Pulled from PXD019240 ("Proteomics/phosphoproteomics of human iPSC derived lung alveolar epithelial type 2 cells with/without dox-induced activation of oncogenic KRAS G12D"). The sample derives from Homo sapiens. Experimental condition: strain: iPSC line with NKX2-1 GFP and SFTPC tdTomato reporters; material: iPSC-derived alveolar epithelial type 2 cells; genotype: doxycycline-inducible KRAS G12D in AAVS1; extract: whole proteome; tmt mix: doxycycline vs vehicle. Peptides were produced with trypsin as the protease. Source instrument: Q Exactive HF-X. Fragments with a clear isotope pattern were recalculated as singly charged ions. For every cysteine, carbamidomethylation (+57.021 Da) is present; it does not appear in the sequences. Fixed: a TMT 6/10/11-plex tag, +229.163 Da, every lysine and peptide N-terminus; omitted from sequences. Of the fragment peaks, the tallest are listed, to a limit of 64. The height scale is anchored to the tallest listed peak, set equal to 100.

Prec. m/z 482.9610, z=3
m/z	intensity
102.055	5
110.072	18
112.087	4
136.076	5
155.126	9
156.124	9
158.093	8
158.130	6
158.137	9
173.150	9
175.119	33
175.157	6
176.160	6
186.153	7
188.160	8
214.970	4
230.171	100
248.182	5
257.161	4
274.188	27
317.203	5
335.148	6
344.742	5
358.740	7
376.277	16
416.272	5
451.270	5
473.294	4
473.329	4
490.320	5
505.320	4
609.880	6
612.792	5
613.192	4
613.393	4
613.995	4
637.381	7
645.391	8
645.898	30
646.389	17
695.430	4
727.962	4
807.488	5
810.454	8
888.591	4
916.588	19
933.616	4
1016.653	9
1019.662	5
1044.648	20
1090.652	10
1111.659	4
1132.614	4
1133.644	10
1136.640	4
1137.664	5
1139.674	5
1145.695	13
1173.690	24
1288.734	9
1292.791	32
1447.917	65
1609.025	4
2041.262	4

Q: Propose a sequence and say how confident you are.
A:
- SKLEQEVR - secure

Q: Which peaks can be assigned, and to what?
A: 102.055 is imm(E) | 112.087 is imm(R-NH3) | 158.093 is y1-NH3 | 175.119 is y1 | 230.171 is intact tag | 257.161 is y2-NH3 | 274.188 is y2 | 317.203 is b1 | 888.591 is a4 | 916.588 is b4 | 1016.653 is a5 | 1044.648 is b5 | 1145.695 is a6 | 1173.690 is b6